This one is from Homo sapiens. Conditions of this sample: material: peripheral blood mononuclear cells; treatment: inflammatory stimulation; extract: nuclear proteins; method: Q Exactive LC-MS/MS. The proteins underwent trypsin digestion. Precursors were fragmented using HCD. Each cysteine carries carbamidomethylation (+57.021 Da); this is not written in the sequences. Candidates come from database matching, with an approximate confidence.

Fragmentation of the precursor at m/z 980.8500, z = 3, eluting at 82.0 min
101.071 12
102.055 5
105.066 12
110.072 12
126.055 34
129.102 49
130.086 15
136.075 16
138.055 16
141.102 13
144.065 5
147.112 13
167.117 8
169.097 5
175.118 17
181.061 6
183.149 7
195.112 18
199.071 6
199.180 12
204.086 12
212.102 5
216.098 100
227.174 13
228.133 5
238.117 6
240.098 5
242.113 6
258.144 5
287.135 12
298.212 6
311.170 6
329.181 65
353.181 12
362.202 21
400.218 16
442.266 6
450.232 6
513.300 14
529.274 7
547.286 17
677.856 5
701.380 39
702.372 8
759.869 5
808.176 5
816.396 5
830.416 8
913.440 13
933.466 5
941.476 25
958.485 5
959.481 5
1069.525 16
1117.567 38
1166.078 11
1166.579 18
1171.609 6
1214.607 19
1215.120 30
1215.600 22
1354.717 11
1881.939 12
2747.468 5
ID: SQLLAPPPPSAPPGN(+0.98)KTTVQQEPLESGAK
Match probability: 65%
Also possible: SQLLAPPPPSAPPGNKTTVQ(+0.98)QEPLESGAK (20%); none of these (15%)
Localization is not certain.
Protein's organism: Homo sapiens; Precursor neutral mass: 2939.528 Da
Fragment assignments (top candidate): immonium Q = 101.071, immonium E = 102.055, y1-H2O = 129.102, y1-NH3 = 130.086, internal-AP-CO = 141.102, y1 = 147.112, internal-PP-CO = 167.117, internal-AP = 169.097, internal-PP = 195.112, b2-NH3 = 199.071, internal-LL-CO = 199.180, b2 = 216.098, internal-LL = 227.174, internal-VQ = 228.133, y3-NH3 = 258.144, internal-LLA = 298.212, b3-H2O = 311.170, b3 = 329.181, internal-PPSA = 353.181, y4 = 362.202, b4 = 442.266, internal-PPPSA = 450.232, b5 = 513.300, internal-PPPPSA = 547.286, y7 = 701.380, y8 = 830.416, y18 2+ = 941.476, y9 = 958.485, y9 isotope = 959.481, y10-NH3 = 1069.525, y22 2+ = 1117.567, y23 2+ = 1166.078, y23 2+ isotope = 1166.579, y24 2+ = 1214.607, y27-NH3 2+ = 1354.717, y18 = 1881.939